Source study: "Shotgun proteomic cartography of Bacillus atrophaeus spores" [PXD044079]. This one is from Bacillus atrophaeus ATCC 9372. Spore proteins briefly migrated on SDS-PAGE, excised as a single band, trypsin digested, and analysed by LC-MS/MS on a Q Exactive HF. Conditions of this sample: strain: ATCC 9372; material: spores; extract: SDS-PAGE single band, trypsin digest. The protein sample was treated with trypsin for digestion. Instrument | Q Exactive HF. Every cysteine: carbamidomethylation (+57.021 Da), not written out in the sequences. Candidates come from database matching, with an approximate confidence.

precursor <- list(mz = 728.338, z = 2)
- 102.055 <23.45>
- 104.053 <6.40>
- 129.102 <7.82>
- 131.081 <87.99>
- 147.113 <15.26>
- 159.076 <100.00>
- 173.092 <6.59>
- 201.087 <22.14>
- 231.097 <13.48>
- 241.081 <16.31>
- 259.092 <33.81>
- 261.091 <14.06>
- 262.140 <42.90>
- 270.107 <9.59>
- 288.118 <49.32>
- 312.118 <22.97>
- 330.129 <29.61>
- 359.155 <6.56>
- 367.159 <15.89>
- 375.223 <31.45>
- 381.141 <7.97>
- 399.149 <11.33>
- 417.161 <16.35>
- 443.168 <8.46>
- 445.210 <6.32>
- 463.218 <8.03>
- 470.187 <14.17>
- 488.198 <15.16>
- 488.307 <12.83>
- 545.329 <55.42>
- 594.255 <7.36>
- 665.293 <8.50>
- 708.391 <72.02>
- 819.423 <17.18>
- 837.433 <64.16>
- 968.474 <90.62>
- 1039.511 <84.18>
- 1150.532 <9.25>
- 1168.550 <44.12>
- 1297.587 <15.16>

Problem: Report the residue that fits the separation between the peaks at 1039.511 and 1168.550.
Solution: Difference 129.039, in line with glutamate (E) (residue mass 129.043).

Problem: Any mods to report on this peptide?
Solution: No, there is none to report.

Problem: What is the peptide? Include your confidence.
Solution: SAEEAMEYGLIDK
ID confidence: confident
Lower-ranked matches: none

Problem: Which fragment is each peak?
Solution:
imm. E 102.055
imm. M 104.053
y1-H2O 129.102
a2 131.081
y1 147.113
b2 159.076
internal AE-CO 173.092
internal AE 201.087
internal EE-CO 231.097
internal EE-H2O 241.081
internal EE 259.092
internal ME 261.091
y2 262.140
b3-H2O 270.107
b3 288.118
internal AEE-H2O 312.118
internal AEE 330.129
y3 375.223
b4-H2O 399.149
b4 417.161
internal EYGL 463.218
b5-H2O 470.187
b5 488.198
y4 488.307
y5 545.329
y6 708.391
y7-H2O 819.423
y7 837.433
y8 968.474
y9 1039.511
y10 1168.550
y11 1297.587

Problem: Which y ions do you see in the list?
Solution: y1, y2, y3, y4, y5, y6, y7, y8, y9, y10 and y11.

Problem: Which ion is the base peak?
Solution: Ion: b2. m/z: 159.076. Corresponds to the first 2 residues (SA), charge 1+.